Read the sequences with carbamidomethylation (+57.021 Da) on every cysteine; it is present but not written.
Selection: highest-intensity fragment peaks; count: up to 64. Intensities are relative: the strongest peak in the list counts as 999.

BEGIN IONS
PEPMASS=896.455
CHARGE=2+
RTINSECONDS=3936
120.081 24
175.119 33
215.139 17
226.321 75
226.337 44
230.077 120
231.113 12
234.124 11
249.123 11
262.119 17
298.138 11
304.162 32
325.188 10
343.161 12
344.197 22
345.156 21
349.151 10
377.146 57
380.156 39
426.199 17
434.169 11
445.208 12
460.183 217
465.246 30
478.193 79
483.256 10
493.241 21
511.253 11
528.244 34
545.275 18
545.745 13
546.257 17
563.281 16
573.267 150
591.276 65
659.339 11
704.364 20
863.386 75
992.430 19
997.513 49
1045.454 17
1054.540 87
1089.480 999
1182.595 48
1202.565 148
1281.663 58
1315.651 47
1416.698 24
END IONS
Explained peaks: y1 +R (175.12), y9 (997.51), y10 +G (1054.54), y11 +Q (1182.60), y12 +V (1281.66), b6 (511.25), b5-18 (380.16), b6-18 (493.24), a6 (483.26)
Match: EGPGGIVQGPPMLEASPR - fairly confident
Modifications: none | Elemental formula: C77H126N22O25S | Monoisotopic mass: 1790.8985 Da | From protein: CDC42 effector protein (Rho GTPase binding) 4 (Predicted), isoform CRA_a (Cdc42ep4, A0A8I5Y758) | Protein positions: 238-255

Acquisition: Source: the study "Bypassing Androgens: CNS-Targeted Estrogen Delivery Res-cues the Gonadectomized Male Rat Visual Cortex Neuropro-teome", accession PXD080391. The origin of the sample is Rattus norvegicus. The sample: strain: Brown Norway; material: visual cortex. The digest was prepared with trypsin. Note that the instrument was Orbitrap Exploris 480.